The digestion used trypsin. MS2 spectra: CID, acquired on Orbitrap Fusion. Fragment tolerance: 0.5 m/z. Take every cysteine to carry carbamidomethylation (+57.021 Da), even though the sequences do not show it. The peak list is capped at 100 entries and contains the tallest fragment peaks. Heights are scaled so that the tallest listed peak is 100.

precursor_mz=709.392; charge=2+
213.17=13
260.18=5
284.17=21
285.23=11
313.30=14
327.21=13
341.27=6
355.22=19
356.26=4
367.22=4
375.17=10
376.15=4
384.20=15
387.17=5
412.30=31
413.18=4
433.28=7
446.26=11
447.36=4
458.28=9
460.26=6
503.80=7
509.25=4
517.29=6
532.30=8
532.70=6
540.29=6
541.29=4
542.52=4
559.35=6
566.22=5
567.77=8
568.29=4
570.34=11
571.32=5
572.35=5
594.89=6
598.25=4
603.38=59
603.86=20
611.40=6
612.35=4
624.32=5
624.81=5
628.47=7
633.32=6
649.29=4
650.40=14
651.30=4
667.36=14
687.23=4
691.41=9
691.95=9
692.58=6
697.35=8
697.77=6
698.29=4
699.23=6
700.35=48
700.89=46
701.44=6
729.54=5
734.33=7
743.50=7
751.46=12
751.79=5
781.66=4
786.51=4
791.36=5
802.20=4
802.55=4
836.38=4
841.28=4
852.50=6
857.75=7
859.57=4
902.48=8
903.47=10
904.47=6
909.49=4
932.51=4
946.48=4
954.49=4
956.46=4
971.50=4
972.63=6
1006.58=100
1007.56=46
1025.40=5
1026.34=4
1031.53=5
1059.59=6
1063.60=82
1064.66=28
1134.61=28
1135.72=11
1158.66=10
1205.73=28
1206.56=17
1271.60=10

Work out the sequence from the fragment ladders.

In neutral form, the 2+ precursor at m/z 709.392 has a mass of 1416.769 Da.

From the C-terminus, the y series, with water plus one proton (19.018) as its origin:
y2 260.18: +241.16 = possibly K/Q + L/I
y3 446.26: +186.08 = W
y5 650.40: +204.14 = possibly F + G, or G + M(+15.99)
y6 751.46: +101.06 = T
y7 852.50: +101.04 = T
y8 909.49: +56.99 = G
y9 1006.58: +97.09 = P
y10 1063.60: +57.02 = G
y11 1134.61: +71.01 = A
y12 1205.73: +71.12 = A
Gap from the last y ion to MH+: 212.05 = possibly D + P, or L/I + V

b ladder from the N-terminus, baseline proton = 1.007:
b2 213.17: +212.16 = possibly D + P, or L/I + V
b3 284.17: +71.00 = A
b4 355.22: +71.05 = A
b5 412.30: +57.08 = G
b6 509.25: +96.95 = P
b8 667.36: +158.11 = possibly A + S, or G + T
b(n) 972.63: +305.27 = unidentified residues
b(n) 1158.66: +186.03 = W
b(n) 1271.60: +112.94 = L/I
Last b ion to whole peptide (MH+, less water): 128.17 = K/Q

The steps fix [gap 212.16]AAGPGTT[gap 204.14]WL(K/Q), where a mass stands for residues that they leave open. Any L could be I.

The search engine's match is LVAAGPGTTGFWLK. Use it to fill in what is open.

Gap 212.16 -> LV (212.152)
Gap 204.14 -> GF (204.090)
Its calculated mass is 1416.777 Da, and the precursor gives 1416.769.

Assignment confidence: very high, 99%
What each peak is:
213.17 → b(2)
260.18 → y(2)
284.17 → b(3)
327.21 → a(4)
355.22 → b(4)
356.26 → b(4) isotope
384.20 → a(5)
412.30 → b(5)
413.18 → b(5) isotope
446.26 → y(3)
447.36 → y(3) isotope
503.80 → y(9)^2+
509.25 → b(6)
532.30 → y(10)^2+
567.77 → y(11)^2+
603.38 → y(12)^2+
633.32 → y(5)-NH3
650.40 → y(5)
651.30 → y(5) isotope
667.36 → b(8)
700.35 → p-H2O^2+
751.46 → y(6)
852.50 → y(7)
909.49 → y(8)
954.49 → b(11)-H2O
972.63 → b(11)
1006.58 → y(9)
1007.56 → y(9) isotope
1063.60 → y(10)
1064.66 → y(10) isotope
1134.61 → y(11)
1135.72 → y(11) isotope
1158.66 → b(12)
1205.73 → y(12)
1206.56 → y(12) isotope
1271.60 → b(13)